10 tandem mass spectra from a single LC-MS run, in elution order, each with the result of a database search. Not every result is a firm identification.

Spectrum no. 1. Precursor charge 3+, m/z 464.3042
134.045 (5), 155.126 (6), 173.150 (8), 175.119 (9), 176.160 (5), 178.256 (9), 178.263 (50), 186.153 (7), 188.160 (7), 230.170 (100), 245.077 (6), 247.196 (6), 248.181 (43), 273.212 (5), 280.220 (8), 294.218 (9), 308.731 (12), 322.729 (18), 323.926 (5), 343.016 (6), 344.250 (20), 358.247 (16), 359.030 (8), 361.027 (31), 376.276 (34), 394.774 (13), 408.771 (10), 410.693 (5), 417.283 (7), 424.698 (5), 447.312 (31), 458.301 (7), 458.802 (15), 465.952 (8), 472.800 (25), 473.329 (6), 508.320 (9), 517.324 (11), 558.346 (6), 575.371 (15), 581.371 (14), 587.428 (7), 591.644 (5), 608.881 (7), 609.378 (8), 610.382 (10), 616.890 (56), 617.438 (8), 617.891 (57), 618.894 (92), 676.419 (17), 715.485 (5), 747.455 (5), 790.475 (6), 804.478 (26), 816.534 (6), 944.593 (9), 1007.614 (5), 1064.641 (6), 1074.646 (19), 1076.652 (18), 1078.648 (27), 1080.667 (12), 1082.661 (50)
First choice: [TMT6plex]-K[TMT6plex]GATQAK[TMT6plex]
Reliability: almost certain
Modifications: a TMT 6/10/11-plex tag on the N-terminus, a TMT 6/10/11-plex tag on K1 and a TMT 6/10/11-plex tag on K7; Bonds covered: 6 of 6; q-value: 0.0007; Precursor neutral mass: 1389.891 Da
Matched peaks:
230.170 intact tag
376.276 y1
447.312 y2
804.478 y6
472.800 b5++
322.729 b2++
676.419 y4
358.247 b3++
575.371 y3
408.771 b4++
944.593 b5
508.320 b6++
294.218 b1++
458.301 precursor-H2O+++
587.428 b1
558.346 y3-NH3
816.534 b4
715.485 b3
747.455 y5

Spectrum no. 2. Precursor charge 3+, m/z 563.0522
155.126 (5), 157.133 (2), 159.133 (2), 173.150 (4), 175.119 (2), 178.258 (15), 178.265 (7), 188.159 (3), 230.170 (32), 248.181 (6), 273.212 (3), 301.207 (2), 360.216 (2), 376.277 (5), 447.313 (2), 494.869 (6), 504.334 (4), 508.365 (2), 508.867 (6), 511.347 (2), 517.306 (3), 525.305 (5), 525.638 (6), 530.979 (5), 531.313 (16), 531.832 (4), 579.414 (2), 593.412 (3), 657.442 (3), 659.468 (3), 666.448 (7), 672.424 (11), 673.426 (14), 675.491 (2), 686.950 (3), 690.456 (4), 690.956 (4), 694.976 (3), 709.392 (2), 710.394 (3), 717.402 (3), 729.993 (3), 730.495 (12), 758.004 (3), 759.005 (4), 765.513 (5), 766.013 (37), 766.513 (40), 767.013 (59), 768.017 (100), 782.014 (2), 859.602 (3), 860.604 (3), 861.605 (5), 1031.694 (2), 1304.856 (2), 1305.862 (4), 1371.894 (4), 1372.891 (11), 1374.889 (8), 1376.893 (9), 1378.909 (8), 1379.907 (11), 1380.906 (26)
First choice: [TMT6plex]-AK[TMT6plex]K[TMT6plex]PAGAK[TMT6plex]
Reliability: highly likely
Modifications: a TMT 6/10/11-plex tag on the N-terminus, a TMT 6/10/11-plex tag on K2, a TMT 6/10/11-plex tag on K3 and a TMT 6/10/11-plex tag on K8; Bonds covered: 5 of 7; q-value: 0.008; Precursor neutral mass: 1686.135 Da
Matched peaks:
230.170 intact tag
672.424 y5
376.277 y1
504.334 y3
273.212 a1
508.365 b3++
447.313 y2
301.207 b1

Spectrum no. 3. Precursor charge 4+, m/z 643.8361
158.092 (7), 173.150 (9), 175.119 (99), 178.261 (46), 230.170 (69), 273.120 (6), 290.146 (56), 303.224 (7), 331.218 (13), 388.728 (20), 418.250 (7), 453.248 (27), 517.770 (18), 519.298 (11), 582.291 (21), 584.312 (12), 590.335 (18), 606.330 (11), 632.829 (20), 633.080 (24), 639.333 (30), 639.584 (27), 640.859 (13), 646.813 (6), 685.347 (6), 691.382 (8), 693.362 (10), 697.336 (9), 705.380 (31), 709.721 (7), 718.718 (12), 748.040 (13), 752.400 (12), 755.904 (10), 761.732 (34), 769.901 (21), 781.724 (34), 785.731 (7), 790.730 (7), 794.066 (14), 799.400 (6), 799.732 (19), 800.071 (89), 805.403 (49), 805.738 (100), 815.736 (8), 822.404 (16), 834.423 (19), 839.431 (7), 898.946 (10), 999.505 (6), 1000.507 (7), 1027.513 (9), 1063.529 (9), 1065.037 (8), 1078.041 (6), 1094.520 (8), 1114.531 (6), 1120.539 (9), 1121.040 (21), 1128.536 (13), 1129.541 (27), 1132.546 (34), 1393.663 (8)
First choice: [TMT6plex]-TSTSSEK[TMT6plex]TEEEEK[TMT6plex]EDR
Reliability: almost certain
Modifications: a TMT 6/10/11-plex tag on the N-terminus, a TMT 6/10/11-plex tag on K7 and a TMT 6/10/11-plex tag on K13; Bonds covered: 15 of 15; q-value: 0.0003; Organism: Cricetulus griseus; Precursor neutral mass: 2571.315 Da
Matched peaks:
175.119 y1
800.071 b15+++
230.170 intact tag
290.146 y2
761.732 b14+++
705.380 b9++
639.333 precursor-H2O++++
453.248 y5++
639.584 precursor-NH3++++
582.291 y7++
769.901 b10++
388.728 y4++
834.423 b11++
517.770 y6++
590.335 b7++
822.404 b6
748.040 y15+++
331.218 b1
640.859 b8++
718.718 b13+++
584.312 y10+++
606.330 b4
519.298 b3
898.946 b12++
693.362 b5
697.336 y9++
1027.513 y13++
1393.663 y9
418.250 b2
158.092 y1-NH3
303.224 a1
273.120 y2-NH3
685.347 y13+++
1078.041 y14++
646.813 y8++

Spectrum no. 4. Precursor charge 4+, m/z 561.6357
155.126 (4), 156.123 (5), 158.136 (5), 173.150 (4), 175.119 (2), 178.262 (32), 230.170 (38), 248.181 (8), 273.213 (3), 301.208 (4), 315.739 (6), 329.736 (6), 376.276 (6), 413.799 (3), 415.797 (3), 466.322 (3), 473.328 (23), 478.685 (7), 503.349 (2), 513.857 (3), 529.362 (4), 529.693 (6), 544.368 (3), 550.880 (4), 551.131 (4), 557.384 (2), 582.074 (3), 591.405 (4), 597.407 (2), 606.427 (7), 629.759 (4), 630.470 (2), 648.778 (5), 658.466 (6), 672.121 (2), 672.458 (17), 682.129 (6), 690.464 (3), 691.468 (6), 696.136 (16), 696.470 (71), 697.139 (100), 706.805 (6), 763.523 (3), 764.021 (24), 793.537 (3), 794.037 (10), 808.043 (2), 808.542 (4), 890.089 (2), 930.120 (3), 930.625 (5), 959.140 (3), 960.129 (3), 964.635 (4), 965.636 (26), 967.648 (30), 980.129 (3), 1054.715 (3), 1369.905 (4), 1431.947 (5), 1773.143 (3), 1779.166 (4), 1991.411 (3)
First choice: [TMT6plex]-AK[TMT6plex]PVK[TMT6plex]TTK[TMT6plex]PK[TMT6plex]
Reliability: highly likely
Modifications: a TMT 6/10/11-plex tag on the N-terminus, a TMT 6/10/11-plex tag on K2, a TMT 6/10/11-plex tag on K5, a TMT 6/10/11-plex tag on K8 and a TMT 6/10/11-plex tag on K10; Bonds covered: 7 of 9; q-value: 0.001; Organism: Cricetulus griseus; Precursor neutral mass: 2242.514 Da
Matched peaks:
230.170 intact tag
473.328 y2
606.427 b5++
529.693 y8+++ isotope
658.466 b2
329.736 b2++
376.276 y1
301.208 b1
529.362 y8+++
793.537 y8++
273.213 a1
415.797 y3++
466.322 y4++
630.470 a2
557.384 precursor-NH3++++

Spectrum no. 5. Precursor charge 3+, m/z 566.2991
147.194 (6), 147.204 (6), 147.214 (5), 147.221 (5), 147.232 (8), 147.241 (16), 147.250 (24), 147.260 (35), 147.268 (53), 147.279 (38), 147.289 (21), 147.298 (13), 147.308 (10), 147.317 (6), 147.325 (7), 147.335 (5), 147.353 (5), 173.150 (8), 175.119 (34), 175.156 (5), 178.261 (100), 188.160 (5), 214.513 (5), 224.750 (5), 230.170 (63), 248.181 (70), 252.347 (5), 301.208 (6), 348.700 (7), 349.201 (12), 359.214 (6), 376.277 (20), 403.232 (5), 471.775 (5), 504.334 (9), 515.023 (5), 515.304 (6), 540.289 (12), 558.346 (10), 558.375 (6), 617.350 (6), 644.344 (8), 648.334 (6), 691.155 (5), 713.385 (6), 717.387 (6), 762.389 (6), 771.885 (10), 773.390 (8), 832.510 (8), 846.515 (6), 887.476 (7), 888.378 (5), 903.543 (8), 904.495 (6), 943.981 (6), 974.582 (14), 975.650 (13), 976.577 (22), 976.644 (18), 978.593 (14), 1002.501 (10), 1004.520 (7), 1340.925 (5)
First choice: [TMT6plex]-EGVEEIDRHVER
Reliability: highly likely
Modifications: a TMT 6/10/11-plex tag on the N-terminus; Bonds covered: 8 of 11; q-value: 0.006; Precursor neutral mass: 1695.875 Da
Matched peaks:
230.170 intact tag
175.119 y1
540.289 y4
773.390 b5
644.344 b4
348.700 y5++
515.304 b3
359.214 b1
403.232 y3

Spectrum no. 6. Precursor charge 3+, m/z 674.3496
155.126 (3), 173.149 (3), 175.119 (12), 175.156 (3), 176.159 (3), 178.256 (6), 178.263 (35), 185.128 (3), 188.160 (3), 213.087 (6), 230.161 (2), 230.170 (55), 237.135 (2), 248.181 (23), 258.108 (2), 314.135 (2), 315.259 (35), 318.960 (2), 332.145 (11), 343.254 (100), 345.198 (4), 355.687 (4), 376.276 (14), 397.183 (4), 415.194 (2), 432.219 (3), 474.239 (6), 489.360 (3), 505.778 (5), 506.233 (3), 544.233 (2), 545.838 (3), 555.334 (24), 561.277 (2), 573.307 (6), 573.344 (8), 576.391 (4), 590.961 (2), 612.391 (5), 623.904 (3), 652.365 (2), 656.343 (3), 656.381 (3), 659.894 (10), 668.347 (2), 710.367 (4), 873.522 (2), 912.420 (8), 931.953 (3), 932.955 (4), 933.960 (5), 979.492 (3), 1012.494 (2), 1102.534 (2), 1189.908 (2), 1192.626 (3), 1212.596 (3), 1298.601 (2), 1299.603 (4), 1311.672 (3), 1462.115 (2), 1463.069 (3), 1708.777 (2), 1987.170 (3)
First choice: [TMT6plex]-DEVHVSDEFSK[TMT6plex]DR
Reliability: highly likely
Modifications: a TMT 6/10/11-plex tag on the N-terminus and a TMT 6/10/11-plex tag on K11; Bonds covered: 7 of 12; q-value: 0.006; Precursor neutral mass: 2020.027 Da
Matched peaks:
230.170 intact tag
175.119 y1
474.239 b2
573.307 b3
505.778 y6++
345.198 b1
710.367 b4
355.687 b4++
656.343 y9++
1311.672 y9
1212.596 y8
668.347 precursor-H2O+++

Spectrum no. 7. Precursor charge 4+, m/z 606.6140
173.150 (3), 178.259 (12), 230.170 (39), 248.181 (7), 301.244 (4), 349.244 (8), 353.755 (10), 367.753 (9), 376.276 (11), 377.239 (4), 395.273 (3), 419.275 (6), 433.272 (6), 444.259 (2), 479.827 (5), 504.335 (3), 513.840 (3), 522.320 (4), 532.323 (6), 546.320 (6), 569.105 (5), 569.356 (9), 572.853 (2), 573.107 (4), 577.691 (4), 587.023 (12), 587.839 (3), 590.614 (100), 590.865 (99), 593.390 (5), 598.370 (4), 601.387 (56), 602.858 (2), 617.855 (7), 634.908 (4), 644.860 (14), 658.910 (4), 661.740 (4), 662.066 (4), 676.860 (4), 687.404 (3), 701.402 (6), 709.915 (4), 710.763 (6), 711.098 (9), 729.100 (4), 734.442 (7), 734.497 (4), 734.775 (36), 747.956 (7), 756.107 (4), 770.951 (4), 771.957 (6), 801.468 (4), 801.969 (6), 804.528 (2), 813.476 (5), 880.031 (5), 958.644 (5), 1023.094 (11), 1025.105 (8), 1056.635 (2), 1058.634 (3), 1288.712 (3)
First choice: [TMT6plex]-FK[TMT6plex]MPEM[Oxidation]NIK[TMT6plex]PQK[TMT6plex]
Reliability: more likely than not
Not ruled out: [TMT6plex]-FK[TMT6plex]M[Oxidation]PEMNIK[TMT6plex]PQK[TMT6plex] (less likely)
The site of the modification is ambiguous.
Organism: Cricetulus griseus; Precursor neutral mass: 2422.427 Da
Matched peaks under the best match:
590.614 precursor-CH4SO++++
590.865 precursor-CH4SO++++ isotope
601.387 y3
230.170 intact tag
376.276 y1
367.753 b2++
349.244 a1
546.320 b5++
433.272 b3++
958.644 y4
479.827 y4++
593.390 y6++
676.860 b7++
770.951 y9-H2O++
377.239 b1
734.497 b2
1288.712 b7-CH4SO
504.335 y2

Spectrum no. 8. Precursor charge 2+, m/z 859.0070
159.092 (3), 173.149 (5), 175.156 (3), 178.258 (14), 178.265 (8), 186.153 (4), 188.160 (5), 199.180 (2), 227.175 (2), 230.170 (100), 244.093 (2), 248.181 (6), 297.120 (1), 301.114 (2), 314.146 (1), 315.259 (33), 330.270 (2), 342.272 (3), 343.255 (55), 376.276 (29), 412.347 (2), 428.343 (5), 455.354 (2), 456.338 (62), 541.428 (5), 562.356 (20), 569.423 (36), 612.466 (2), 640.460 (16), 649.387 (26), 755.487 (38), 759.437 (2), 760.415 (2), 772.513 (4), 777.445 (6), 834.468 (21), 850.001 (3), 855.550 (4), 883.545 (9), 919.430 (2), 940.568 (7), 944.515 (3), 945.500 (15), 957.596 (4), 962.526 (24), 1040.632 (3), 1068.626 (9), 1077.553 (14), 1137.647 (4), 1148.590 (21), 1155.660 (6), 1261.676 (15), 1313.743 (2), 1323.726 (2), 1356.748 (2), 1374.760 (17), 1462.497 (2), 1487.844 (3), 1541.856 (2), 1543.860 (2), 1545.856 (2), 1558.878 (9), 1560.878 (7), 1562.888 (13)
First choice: [TMT6plex]-ILLADQGQSWK[TMT6plex]
Reliability: almost certain
Modifications: a TMT 6/10/11-plex tag on the N-terminus and a TMT 6/10/11-plex tag on K11; Bonds covered: 10 of 10; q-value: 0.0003; Precursor neutral mass: 1715.999 Da
Matched peaks:
230.170 intact tag
456.338 b2
343.255 b1
755.487 b5
569.423 b3
315.259 a1
376.276 y1
649.387 y3
962.526 y6
1148.590 y8
834.468 y5
562.356 y2
1374.760 y10
640.460 b4
1261.676 y9
945.500 y6-NH3
1077.553 y7
1068.626 b8
883.545 b6
940.568 b7
777.445 y4
1155.660 b9
428.343 a2
541.428 a3
1137.647 b9-H2O
855.550 a6
1040.632 a8
850.001 precursor-H2O++
159.092 imm. W
944.515 y6-H2O
199.180 internal-LL-CO
1323.726 b10-H2O
244.093 internal-DQ
612.466 a4
759.437 y4-H2O
1356.748 y10-H2O
301.114 internal-DQG
760.415 y4-NH3
227.175 internal-LL
314.146 internal-QGQ

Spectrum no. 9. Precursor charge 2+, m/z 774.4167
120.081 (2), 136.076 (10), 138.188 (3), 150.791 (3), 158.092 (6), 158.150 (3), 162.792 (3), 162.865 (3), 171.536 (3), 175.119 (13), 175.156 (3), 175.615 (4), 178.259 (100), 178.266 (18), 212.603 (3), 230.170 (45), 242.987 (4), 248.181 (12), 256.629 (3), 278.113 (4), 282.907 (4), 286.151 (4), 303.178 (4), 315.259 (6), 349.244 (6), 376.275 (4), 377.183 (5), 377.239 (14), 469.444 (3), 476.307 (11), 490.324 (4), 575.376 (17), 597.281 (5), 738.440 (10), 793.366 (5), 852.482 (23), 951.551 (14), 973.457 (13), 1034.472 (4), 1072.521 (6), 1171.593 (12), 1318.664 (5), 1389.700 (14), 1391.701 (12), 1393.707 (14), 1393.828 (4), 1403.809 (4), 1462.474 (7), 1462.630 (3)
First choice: [TMT6plex]-FVVYNVYMAGR
Reliability: almost certain
Modifications: a TMT 6/10/11-plex tag on the N-terminus; Bonds covered: 8 of 10; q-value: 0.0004; Organism: Cricetulus griseus; Precursor neutral mass: 1546.819 Da
Matched peaks:
230.170 intact tag
852.482 b5
575.376 b3
951.551 b6
377.239 b1
175.119 y1
973.457 y8
1171.593 y10
476.307 b2
136.076 imm. Y
738.440 b4
1072.521 y9
158.092 y1-NH3
349.244 a1
377.183 internal-VYN
793.366 y7-NH3
597.281 y5
286.151 y3-NH3
303.178 y3
120.081 imm. F

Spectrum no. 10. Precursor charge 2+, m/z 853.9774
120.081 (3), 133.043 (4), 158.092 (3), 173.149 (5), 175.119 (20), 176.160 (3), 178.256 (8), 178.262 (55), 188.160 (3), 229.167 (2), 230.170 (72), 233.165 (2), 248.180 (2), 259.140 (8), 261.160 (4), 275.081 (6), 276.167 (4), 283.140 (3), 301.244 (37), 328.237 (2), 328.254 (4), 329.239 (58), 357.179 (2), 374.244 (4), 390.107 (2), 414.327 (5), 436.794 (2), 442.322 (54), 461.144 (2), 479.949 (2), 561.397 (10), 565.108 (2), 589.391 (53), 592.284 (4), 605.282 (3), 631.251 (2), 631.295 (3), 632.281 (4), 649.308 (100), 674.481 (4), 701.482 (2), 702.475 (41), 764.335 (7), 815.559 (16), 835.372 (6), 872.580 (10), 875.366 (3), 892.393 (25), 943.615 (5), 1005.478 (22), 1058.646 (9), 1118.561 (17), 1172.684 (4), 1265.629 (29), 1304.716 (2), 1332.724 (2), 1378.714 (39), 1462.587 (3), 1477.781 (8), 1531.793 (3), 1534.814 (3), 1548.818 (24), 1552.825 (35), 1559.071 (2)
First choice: [TMT6plex]-VLFLLGADGGC[Carbamidomethyl]VTR
Reliability: almost certain
Modifications: a TMT 6/10/11-plex tag on the N-terminus and carbamidomethylation on C11; Bonds covered: 13 of 13; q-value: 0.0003; Organism: Cricetulus griseus; Precursor neutral mass: 1705.940 Da
Matched peaks:
649.308 y6
230.170 intact tag
329.239 b1
442.322 b2
589.391 b3
702.475 b4
1378.714 y13
301.244 a1
1265.629 y12
892.393 y9
1005.478 y10
175.119 y1
1118.561 y11
815.559 b5
872.580 b6
561.397 a3
1058.646 b8
259.140 y2-NH3
764.335 y7
835.372 y8
275.081 internal-GGC[Carbamidomethyl]
943.615 b7
414.327 a2
261.160 internal-LF
674.481 a4
276.167 y2
632.281 y6-NH3
133.043 imm. C(cam)
374.244 internal-LFL
592.284 y5
1172.684 b10
158.092 y1-NH3
631.295 y6-H2O
120.081 imm. F
875.366 y9-NH3
233.165 internal-LF-CO
1304.716 a11
1332.724 b11
357.179 internal-LGAD
390.107 internal-DGGC[Carbamidomethyl]

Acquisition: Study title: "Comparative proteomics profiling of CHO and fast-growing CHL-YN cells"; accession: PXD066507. In terms of species, the sample is from Cricetulus griseus. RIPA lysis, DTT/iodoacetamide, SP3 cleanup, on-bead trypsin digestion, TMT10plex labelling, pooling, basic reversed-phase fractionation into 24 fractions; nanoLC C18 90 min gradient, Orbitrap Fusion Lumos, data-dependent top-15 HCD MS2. Sample details: tmt channels: CHO-K1-IgG cells, CHL-YN-IgG cells, lung tissue (triplicates); fraction: 23. Digest: trypsin. The mass spectrometer used was Orbitrap Fusion Lumos, with HCD as the fragmentation method.